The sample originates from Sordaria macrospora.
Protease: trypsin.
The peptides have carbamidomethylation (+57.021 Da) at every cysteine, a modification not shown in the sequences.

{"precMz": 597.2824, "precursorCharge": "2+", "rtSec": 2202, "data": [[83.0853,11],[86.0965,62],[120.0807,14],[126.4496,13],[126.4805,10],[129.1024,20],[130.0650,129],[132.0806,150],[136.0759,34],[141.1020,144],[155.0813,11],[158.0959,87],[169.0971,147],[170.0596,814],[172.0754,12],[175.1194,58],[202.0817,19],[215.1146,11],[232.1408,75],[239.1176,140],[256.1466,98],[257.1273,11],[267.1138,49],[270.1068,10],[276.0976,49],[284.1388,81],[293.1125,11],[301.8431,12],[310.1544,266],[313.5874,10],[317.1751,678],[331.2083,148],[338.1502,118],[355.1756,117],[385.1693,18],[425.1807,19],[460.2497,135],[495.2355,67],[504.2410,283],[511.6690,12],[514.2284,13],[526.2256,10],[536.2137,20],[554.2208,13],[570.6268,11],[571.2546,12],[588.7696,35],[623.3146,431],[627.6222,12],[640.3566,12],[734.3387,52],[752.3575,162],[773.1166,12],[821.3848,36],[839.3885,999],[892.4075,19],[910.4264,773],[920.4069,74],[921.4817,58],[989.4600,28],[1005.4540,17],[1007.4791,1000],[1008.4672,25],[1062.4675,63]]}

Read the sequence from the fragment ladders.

The precursor m/z of 597.2824 at charge 2+ translates to a neutral mass of 1192.550 Da.

y ladder, starting at 19.018 for water plus a proton, read from the C-terminus:
y1 175.1194: +156.1016 = R
y2 232.1408: +57.0214 = G
y3 331.2083: +99.0675 = V
y4 460.2497: +129.0414 = E
y5 623.3146: +163.0649 = Y
y6 752.3575: +129.0429 = E
y7 839.3885: +87.0310 = S
y8 910.4264: +71.0379 = A
y9 1007.4791: +97.0527 = P
From the last y ion to the intact peptide (MH+): 186.08 = W

b series, N-terminal end first, starting from the mass of a proton (1.007):
b2 284.1388: +283.1315 = possibly P + W (order not shown)
b3 355.1756: +71.0368 = A
b5 571.2546: +216.0790 = possibly D + T, or E + S (order not shown)

The peptide WPASEYEVGR is the match, with a theoretical mass of 1192.551 Da.

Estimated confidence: 0.99
Fragment matches: 175.12 y1 | 232.14 y2 | 331.21 y3 | 460.25 y4 | 623.31 y5 | 752.36 y6 | 839.39 y7 | 910.43 y8 | 1007.48 y9 | 504.24 y9(2+) | 284.14 b2 | 355.18 b3 | 571.25 b5 | 215.11 y2-NH3 | 734.34 y6-H2O | 821.38 y7-H2O | 892.41 y8-H2O | 989.46 y9-H2O | 495.24 y9-H2O(2+) | 256.15 a2 | 588.77 precursor-NH3(2+) | 141.10 internal PA-CO | 169.10 internal PA | 293.11 internal EY | 385.17 internal PASE | 136.08 immonium Y